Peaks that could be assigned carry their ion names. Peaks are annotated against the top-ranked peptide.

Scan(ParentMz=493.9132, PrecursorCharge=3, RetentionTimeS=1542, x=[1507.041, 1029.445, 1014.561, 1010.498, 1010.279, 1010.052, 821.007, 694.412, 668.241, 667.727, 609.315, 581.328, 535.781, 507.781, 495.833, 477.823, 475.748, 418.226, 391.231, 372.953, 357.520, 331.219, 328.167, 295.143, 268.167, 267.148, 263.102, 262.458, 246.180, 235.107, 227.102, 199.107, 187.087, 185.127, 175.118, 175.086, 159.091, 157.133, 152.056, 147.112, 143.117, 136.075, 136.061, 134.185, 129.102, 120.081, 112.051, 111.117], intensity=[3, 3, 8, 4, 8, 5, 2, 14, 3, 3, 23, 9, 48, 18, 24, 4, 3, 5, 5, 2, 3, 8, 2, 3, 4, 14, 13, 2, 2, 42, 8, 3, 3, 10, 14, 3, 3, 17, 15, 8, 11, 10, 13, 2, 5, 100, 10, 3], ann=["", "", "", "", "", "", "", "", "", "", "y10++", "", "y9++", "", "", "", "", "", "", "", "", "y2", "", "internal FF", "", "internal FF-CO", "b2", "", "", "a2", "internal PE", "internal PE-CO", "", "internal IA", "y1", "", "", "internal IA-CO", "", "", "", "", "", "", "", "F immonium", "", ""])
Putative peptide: DFFPEIAEAERR
Match confidence: very likely, 90%
Explained intensity: 58%
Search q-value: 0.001
Protein: NlpC/P60 family protein (CCNA_03031, A0A0H3CC60)
Location: 212-223
Precursor neutral mass: 1478.718 Da
Order not shown by the fragments: D1-F2, P4-E10

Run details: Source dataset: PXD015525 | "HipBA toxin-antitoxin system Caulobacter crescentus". The sample comes from Caulobacter vibrioides NA1000. Recorded for this sample: strain: NA1000; material: cells; genotype: wild type; time: exponential phase; medium: PYE; extract: SCX fraction, IMAC phosphopeptide enrichment. The proteins had been digested by trypsin. Recorded with HCD fragmentation (instrument: Q Exactive).